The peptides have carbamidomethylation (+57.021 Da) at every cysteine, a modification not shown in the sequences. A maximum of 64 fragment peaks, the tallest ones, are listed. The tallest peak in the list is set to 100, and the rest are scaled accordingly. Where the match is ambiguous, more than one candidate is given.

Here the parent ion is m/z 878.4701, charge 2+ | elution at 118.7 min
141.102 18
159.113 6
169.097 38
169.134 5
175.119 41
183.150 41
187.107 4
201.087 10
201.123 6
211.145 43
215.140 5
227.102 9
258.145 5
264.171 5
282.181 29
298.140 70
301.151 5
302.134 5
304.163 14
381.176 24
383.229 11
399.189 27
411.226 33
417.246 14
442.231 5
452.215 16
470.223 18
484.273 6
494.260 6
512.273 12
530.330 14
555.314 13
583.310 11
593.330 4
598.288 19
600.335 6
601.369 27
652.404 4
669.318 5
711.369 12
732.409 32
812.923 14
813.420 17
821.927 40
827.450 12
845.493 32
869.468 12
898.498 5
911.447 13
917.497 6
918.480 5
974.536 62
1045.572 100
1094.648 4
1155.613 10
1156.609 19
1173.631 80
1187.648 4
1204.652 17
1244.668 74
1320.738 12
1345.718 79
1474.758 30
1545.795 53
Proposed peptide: LPAETAQAELMALIER
How sure: secure, 99%
Calculated monoisotopic mass: 1754.9237 Da | Error: +1.1 ppm | Explained intensity: 88% | Bonds covered: 15 of 15
Peaks accounted for:
141.102 18 int PA-CO
159.113 6 ?
169.097 38 int PA
169.134 5 ?
175.119 41 y1
183.150 41 a2
187.107 4 ?
201.087 10 int AE
201.123 6 ?
211.145 43 b2
215.140 5 ?
227.102 9 ?
258.145 5 ?
264.171 5 b3-H2O
282.181 29 b3
298.140 70 int PAE
301.151 5 int TAQ
302.134 5 int AET
304.163 14 y2
381.176 24 ?
383.229 11 a4
399.189 27 int PAET
411.226 33 b4
417.246 14 y3
442.231 5 int QAEL
452.215 16 ?
470.223 18 int PAETA
484.273 6 ?
494.260 6 b5-H2O
512.273 12 b5
530.330 14 y4
555.314 13 a6
583.310 11 b6
593.330 4 ?
598.288 19 int PAETAQ
600.335 6 ?
601.369 27 y5
652.404 4 ?
669.318 5 ?
711.369 12 b7
732.409 32 y6
812.923 14 y15-H2O(2+)
813.420 17 y15-NH3(2+)
821.927 40 y15(2+)
827.450 12 ?
845.493 32 y7
869.468 12 parent-H2O(2+)
898.498 5 ?
911.447 13 b9
917.497 6 ?
918.480 5 ?
974.536 62 y8
1045.572 100 y9
1094.648 4 ?
1155.613 10 y10-H2O
1156.609 19 y10-NH3
1173.631 80 y10
1187.648 4 ?
1204.652 17 ?
1244.668 74 y11
1320.738 12 ?
1345.718 79 y12
1474.758 30 y13
1545.795 53 y14

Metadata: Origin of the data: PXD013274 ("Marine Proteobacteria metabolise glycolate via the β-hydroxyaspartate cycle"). The specimen is from Paracoccus denitrificans PD1222. Sample conditions: strain: PD1222; material: cells; time: mid-exponential phase; extract: SDS lysate, tryptic peptides (SP3). The proteins had been digested by trypsin. Tandem mass spectra were obtained on Q Exactive.